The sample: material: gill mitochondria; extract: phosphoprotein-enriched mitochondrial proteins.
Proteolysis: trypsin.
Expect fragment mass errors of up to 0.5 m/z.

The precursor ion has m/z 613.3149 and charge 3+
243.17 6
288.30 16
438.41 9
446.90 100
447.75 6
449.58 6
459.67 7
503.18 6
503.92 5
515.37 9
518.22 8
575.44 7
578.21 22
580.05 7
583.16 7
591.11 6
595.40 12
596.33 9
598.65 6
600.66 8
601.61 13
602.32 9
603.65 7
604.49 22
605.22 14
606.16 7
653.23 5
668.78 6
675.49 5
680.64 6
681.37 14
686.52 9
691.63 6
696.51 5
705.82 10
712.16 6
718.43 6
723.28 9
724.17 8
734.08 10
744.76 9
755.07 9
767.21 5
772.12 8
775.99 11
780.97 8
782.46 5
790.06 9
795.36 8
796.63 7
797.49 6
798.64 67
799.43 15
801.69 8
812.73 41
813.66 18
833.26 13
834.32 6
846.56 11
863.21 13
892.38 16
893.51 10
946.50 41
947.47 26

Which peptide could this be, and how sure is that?
IEELKGYLPNYDDLR (prob. 0.99)

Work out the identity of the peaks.
y2: 288.30
y4: 518.22
y5: 681.37
y6: 795.36
y7: 892.38
y7++: 446.90
y8++: 503.18
y12++: 734.08
y13++: 798.64
y14++: 863.21
b2: 243.17
b7: 833.26
b8: 946.50
b12++: 718.43
b13++: 775.99
b5-H2O: 595.40
b7 iso1: 834.32
y7 iso1: 893.51
b8 iso1: 947.47